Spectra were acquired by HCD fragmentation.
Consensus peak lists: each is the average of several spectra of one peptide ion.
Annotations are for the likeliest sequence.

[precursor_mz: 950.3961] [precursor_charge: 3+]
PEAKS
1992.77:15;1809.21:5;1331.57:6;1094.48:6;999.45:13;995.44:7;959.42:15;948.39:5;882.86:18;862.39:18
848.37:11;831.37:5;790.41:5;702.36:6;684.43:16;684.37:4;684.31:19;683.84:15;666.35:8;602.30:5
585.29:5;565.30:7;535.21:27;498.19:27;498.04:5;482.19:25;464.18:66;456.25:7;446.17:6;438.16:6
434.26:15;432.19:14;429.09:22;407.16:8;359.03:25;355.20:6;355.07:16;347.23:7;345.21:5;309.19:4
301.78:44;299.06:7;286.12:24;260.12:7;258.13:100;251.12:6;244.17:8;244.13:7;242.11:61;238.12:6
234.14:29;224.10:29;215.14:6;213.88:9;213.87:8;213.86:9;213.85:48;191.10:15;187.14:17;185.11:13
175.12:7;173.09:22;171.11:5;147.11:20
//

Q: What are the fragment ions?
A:
147.11 → y1
234.14 → y2
347.23 → y3
434.26 → y4
565.30 → y5
702.36 → y6
862.39 → y7
999.45 → y8
1331.57 → y12
882.86 → y16++
948.39 → y17++
173.09 → b2

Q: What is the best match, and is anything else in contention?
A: TAT[+79.9663]FMPKPMFGDNGSGMHC[+57.0215]HMSLSK
Confidence: strong
Alternative assignments: T[+79.9663]ATFMPKPMFGDNGSGMHC[+57.0215]HMSLSK (very weak)
Too few site-determining ions to place the modification firmly.

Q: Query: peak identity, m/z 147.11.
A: The ion observed at m/z 147.11 is y1. It represents the last residue (K), charge 1+.